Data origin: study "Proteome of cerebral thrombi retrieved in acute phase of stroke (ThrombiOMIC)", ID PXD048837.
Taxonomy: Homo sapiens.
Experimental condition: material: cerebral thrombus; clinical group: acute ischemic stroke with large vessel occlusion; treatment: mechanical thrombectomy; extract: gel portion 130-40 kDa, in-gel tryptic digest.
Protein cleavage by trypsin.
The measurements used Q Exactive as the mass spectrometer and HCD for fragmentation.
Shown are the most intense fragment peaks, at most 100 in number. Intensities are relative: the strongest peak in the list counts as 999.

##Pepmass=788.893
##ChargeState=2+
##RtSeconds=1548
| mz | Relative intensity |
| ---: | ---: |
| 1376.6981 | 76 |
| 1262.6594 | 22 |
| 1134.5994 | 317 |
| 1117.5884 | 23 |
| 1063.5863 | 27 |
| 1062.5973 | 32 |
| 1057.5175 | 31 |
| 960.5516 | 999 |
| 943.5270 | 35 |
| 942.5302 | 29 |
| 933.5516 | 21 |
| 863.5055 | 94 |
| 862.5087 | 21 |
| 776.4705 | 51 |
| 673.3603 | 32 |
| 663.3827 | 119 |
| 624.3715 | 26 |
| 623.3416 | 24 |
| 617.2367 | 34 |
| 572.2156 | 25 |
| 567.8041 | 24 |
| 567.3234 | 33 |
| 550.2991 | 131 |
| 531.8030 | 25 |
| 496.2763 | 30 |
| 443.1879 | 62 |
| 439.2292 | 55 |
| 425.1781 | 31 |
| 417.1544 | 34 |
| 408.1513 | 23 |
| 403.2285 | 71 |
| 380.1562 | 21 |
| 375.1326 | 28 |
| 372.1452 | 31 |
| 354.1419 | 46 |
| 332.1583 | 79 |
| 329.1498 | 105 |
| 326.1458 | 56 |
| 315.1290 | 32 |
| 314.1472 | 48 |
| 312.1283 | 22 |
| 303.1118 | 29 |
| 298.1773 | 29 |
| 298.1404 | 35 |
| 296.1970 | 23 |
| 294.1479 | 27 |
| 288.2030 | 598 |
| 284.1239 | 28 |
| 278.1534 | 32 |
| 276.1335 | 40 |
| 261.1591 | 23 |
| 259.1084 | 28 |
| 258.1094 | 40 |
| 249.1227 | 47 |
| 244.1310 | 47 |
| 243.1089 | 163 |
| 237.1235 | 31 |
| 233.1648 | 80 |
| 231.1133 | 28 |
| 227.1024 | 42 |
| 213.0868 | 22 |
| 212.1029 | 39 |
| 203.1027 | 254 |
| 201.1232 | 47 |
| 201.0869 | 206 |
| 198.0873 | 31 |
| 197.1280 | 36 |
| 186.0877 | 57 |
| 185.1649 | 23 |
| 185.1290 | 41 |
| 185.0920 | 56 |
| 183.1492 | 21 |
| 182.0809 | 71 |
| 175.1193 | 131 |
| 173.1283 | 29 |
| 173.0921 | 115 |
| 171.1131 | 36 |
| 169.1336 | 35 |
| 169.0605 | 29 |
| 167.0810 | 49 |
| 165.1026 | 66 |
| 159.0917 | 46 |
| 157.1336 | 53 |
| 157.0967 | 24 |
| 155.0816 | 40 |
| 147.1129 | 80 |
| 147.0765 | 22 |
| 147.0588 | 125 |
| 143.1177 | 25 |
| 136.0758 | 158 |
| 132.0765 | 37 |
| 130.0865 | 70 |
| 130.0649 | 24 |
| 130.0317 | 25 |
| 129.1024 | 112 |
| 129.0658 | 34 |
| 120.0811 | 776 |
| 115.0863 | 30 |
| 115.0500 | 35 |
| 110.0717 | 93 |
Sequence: AEGGQC(pam)PSLLFDLR
Match confidence: high
Formula: C68H109N19O22S
Calculated mass: 1575.7715 Da
Cleavages seen: 12 of 13
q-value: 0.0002
Protein's organism: Homo sapiens
Order not shown by the fragments: A1-E2
Labelled peaks:
115.0500 → internal-GG
120.0811 → immonium F
157.0967 → internal-PS-28
167.0810 → internal-PS-18
173.0921 → a2
173.1283 → internal-SL-28
175.1193 → y1
185.0920 → internal-PS
186.0877 → internal-GQ
201.0869 → b2
201.1232 → internal-SL
233.1648 → internal-LF-28
243.1089 → internal-GGQ
258.1094 → b3
261.1591 → internal-LF
288.2030 → y2
298.1773 → internal-PSL
303.1118 → internal-QC(pam)
315.1290 → b4
403.2285 → y3
417.1544 → internal-GGQC(pam)
425.1781 → b5-18
443.1879 → b5
550.2991 → y4
567.8041 → y9^2
617.2367 → b6
663.3827 → y5
673.3603 → internal-PSLLFD
776.4705 → y6
863.5055 → y7
942.5302 → y8-18
943.5270 → y8-17
960.5516 → y8
1134.5994 → y9
1262.6594 → y10
1376.6981 → y12